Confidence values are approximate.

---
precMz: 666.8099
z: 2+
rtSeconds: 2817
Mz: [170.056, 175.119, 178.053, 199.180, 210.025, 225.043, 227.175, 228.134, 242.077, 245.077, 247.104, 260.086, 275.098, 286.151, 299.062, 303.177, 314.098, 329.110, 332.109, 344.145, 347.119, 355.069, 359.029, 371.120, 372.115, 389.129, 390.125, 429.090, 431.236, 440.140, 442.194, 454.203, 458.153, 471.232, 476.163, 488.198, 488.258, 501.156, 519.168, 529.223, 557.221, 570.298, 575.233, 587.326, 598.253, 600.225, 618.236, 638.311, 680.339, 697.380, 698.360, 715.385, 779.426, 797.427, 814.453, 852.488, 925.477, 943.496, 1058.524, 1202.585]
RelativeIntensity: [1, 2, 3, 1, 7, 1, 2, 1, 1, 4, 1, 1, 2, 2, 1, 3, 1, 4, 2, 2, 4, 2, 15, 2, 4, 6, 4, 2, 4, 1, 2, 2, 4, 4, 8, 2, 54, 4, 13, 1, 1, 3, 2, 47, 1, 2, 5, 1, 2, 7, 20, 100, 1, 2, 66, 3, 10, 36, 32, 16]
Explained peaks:
y1 +R	175.119
y2 +Q	303.177
y3 +Q	431.236
y4 +G	488.258
y5 +V	587.326
y6 +Q	715.385
y7 +V	814.453
y8 +E	943.496
y9 +D	1058.524
y11 +GS	1202.585
b3 +[Carbamyl]-SGS	275.098
b4 +D	390.125
b5 +E	519.168
b6 +V	618.236
y2-17	286.151
y4-17	471.232
y5-17	570.298
y6-17	698.360
y7-17	797.427
y8-18	925.477
b2-18	170.056
b4-18	372.115
b5-18	501.156
b6-18	600.225
a3	247.104
internal VQ	228.134
internal GSD-18	242.077
internal DE	245.077
internal GSD	260.086
internal SDE-18	314.098
internal SDE	332.109
internal DEV	344.145
internal GSDE	389.129
Shortlist: {"[Carbamyl]-SGSDEVQVGQQR": "90%"}
PTMs: carbamylation on the N-terminus; Monoisotopic mass: 1331.6066 Da; Error: -1.0 ppm; Observed mass: 1331.605 Da

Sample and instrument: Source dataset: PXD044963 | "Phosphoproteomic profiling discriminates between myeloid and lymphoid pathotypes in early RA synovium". Sampled organism(s): Homo sapiens. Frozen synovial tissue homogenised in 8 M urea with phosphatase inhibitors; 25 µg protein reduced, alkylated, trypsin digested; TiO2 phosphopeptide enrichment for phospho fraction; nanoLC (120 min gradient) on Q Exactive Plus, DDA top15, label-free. Recorded for this sample: material: synovial tissue biopsy; clinical group: rheumatoid arthritis, myeloid pathotype; treatment: none (treatment-naive); extract: total proteome. Proteolysis: trypsin.